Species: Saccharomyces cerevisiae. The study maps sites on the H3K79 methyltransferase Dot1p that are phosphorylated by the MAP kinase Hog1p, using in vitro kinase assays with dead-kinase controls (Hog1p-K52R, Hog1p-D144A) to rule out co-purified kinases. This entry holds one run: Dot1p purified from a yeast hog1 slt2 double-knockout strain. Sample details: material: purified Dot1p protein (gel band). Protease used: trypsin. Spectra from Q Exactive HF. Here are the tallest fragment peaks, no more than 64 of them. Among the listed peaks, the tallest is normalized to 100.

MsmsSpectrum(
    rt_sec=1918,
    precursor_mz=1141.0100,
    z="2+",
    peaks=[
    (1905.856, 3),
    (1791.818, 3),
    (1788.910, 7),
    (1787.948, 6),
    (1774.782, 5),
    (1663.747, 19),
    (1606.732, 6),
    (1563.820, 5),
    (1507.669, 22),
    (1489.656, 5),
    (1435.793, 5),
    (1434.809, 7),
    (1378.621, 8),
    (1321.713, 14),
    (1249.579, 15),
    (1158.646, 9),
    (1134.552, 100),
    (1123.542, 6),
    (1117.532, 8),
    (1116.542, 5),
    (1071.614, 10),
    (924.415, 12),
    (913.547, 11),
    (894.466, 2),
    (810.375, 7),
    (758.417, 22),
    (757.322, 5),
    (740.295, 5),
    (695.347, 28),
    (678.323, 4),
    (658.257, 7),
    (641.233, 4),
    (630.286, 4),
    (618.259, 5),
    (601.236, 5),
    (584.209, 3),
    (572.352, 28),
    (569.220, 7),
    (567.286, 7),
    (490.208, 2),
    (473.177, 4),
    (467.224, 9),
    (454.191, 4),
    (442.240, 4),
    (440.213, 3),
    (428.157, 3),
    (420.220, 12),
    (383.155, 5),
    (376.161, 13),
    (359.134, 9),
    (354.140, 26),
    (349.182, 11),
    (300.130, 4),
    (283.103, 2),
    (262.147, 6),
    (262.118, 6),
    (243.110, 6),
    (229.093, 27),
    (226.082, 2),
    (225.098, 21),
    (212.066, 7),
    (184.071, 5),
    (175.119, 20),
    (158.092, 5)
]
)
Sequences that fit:
#1 NNFNQGVEEDPLNDQFASSR - 0.99
PTMs: none
Calculated mass: 2280.0043 Da
Intensity explained: 63%
Bonds covered: 16 of 19
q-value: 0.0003
Protein: Uncharacterized protein YBR225W (YBR225W, P38321)
Protein positions: 511-530
Neutral mass: 2280.005 Da
Ions assigned: {"y1-NH3": 158.092, "y1": 175.119, "b2-NH3": 212.066, "b2": 229.093, "internal NQ": 243.110, "internal NF": 262.118, "internal NQG": 300.130, "y3": 349.182, "b3-NH3": 359.134, "b3": 376.161, "y4": 420.220, "internal DPLN": 440.213, "b4-NH3": 473.177, "b4": 490.208, "y5": 567.286, "b5-NH3": 601.236, "b5": 618.259, "b6-NH3": 658.257, "y6-NH3": 678.323, "y6": 695.347, "b7-NH3": 757.322, "y7": 810.375, "y8": 924.415, "y10-H2O": 1116.542, "y10-NH3": 1117.532, "y10": 1134.552, "y11": 1249.579, "y12": 1378.621, "y13-H2O": 1489.656, "y13": 1507.669, "y14": 1606.732, "y15": 1663.747, "y16-NH3": 1774.782, "y16": 1791.818, "y17": 1905.856}